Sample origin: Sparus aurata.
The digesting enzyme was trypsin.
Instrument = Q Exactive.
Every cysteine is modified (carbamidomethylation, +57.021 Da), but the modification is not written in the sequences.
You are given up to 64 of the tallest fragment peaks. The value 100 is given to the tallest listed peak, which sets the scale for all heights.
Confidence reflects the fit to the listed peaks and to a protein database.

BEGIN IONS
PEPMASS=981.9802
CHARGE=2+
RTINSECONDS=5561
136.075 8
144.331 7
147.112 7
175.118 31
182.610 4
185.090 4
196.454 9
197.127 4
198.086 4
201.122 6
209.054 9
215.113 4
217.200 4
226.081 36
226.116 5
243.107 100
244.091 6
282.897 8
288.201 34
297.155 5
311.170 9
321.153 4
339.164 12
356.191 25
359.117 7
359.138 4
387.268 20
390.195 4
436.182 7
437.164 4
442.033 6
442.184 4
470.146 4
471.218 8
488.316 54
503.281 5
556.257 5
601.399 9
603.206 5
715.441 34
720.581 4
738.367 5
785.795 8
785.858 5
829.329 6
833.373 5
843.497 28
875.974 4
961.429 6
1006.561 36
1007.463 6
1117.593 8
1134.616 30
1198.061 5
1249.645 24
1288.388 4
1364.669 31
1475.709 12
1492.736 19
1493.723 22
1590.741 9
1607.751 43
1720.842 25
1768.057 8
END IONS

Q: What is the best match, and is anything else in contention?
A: NQLDQDDQYQNITVLR (99%)

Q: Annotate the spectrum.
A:
imm. Y 136.075
y1+ 175.118
TV internal 201.122
a2+ 215.113
b2-NH3+ 226.081
b2+ 243.107
DQ internal 244.091
y2+ 288.201
b3-NH3+ 339.164
b3+ 356.191
DQD internal 359.117
y3+ 387.268
b4+ 471.218
y4+ 488.316
y5+ 601.399
y6+ 715.441
b7+ 829.329
y7+ 843.497
y8+ 1006.561
y9-NH3+ 1117.593
y9+ 1134.616
y10+ 1249.645
y11+ 1364.669
y12-NH3+ 1475.709
y12+ 1492.736
y13-NH3+ 1590.741
y13+ 1607.751
y14+ 1720.842
Likely also present: CPTDELSLTNCAVINEK/2 at m/z 982.46, with y1+ 147.112, b3+ 359.138, y3+ 390.195, y4+ 503.281, b5+ 603.206